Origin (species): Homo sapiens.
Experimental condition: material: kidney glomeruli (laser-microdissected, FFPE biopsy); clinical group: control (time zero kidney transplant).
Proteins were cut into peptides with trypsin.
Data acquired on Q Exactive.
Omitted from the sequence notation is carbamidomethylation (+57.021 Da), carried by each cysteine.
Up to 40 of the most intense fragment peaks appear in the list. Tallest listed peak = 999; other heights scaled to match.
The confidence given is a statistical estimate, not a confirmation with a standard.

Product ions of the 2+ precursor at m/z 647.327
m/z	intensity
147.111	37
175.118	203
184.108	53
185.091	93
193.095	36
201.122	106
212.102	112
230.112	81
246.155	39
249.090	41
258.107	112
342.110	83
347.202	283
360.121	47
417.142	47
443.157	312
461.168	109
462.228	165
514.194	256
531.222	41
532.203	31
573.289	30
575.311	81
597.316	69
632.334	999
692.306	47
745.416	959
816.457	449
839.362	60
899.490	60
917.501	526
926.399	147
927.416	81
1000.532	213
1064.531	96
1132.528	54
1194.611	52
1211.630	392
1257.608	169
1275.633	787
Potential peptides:
1) QTM[Oxidation]TALGIDTAR	0.99
Modifications: oxidation on M3 | Molecular formula: C52H92N16O20S | Calculated mass: 1292.6395 Da | Explained intensity: 60% | Bonds covered: 10 of 11 | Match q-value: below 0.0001 | Neutral mass: 1292.639 Da | Order taken from the database: Q1-T2
Explained peaks: y1 at 175.118, b2-H2O at 212.102, b2 at 230.112, y2 at 246.155, TM[Oxidation] internal at 249.090, y3 at 347.202, b3-NH3 at 360.121, b4-NH3 at 461.168, y4 at 462.228, b5-H2O at 531.222, b5-NH3 at 532.203, y5 at 575.311, y6 at 632.334, y7 at 745.416, y8 at 816.457, y9-H2O at 899.490, y9 at 917.501, y10-CH4SO at 1000.532, y10 at 1064.531